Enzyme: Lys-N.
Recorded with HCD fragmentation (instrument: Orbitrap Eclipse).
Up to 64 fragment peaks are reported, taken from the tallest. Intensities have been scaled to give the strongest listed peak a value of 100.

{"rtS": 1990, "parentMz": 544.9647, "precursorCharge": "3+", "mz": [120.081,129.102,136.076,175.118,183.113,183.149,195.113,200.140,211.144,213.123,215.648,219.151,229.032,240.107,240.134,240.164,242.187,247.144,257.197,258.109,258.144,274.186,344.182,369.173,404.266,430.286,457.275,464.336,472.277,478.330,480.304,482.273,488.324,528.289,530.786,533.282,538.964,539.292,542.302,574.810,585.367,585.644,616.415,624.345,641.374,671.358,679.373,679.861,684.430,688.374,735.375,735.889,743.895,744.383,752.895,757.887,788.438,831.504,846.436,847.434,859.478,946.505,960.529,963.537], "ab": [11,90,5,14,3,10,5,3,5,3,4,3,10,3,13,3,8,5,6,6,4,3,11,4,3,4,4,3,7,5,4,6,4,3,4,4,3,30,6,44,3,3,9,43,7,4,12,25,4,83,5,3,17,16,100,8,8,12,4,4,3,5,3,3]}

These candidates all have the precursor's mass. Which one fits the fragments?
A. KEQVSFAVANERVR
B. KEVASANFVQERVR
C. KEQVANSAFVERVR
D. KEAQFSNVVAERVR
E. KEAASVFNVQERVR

Chosen: C (KEQVANSAFVERVR). Matched b and y ions: 10 for A, 9 for B, 12 for C, 7 for D and 9 for E.

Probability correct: 99%
Ion assignments:
mz,ion
120.08,imm. F
175.12,y1
215.65,y3++
240.13,b2-H2O
247.14,FV internal
258.11,EQ internal
258.14,b2
274.19,y2
369.17,b3-NH3
430.29,y3
482.27,y8++
538.96,p-H2O+++
539.29,y9++
542.30,y4-NH3
574.81,y10++
624.35,y11++
641.37,y5-NH3
679.37,y12-H2O++
679.86,y12-NH3++
688.37,y12++
743.90,y13-H2O++
744.38,y13-NH3++
752.90,y13++
788.44,y6-NH3
859.48,y7-NH3
946.51,y8-NH3
963.54,y8
Another precursor seems to contribute: KKFVIKPID (2+, m/z 544.35): b2 257.20, y3 344.18, b3 404.27, y4 472.28, b5 616.42, y6 684.43